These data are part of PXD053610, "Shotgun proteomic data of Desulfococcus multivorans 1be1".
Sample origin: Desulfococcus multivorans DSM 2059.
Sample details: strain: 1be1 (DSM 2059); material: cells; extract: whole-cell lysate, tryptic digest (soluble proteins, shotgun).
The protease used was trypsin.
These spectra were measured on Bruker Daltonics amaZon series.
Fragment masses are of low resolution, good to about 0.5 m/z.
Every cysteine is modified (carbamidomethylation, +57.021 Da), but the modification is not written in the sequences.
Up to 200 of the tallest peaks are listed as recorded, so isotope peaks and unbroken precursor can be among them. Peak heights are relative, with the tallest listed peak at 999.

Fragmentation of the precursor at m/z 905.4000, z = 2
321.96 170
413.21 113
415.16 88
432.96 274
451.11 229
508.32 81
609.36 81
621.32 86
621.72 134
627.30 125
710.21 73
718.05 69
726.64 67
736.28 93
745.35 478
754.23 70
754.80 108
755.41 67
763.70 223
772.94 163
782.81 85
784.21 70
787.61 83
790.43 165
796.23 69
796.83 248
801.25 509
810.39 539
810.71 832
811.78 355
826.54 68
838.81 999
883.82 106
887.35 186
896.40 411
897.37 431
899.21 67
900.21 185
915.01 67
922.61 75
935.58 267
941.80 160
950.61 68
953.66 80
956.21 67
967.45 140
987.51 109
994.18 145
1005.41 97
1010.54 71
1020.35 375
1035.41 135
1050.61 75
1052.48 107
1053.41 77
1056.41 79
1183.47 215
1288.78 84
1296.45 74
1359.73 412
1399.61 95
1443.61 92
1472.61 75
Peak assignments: 321.96 y3; 413.21 b4; 451.11 y4; 609.36 b6-H2O; 627.30 b6; 754.80 y13-H2O++; 763.70 y13++; 790.43 b7 or y7; 810.71 b14++; 838.81 b15++; 887.35 b8-H2O or y8-H2O; 896.40 precursor-H2O++; 897.37 precursor-NH3++; 1020.35 y9; 1183.47 y10; 1288.78 b11; 1296.45 y11; 1359.73 b12
Candidate peptides:
1. LGLETLYDDHMAEMGD - very strong
Elemental formula: C76H116N18O29S2
Theoretical neutral mass: 1808.7597 Da
Cleavages seen: 10 of 15
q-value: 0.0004
Source protein: Rubrerythrin Rbr (dsmv_3768, S7U688)
Species: Desulfococcus multivorans
Neutral mass: 1808.785 Da
Order taken from the database: L1-L3, D8-M11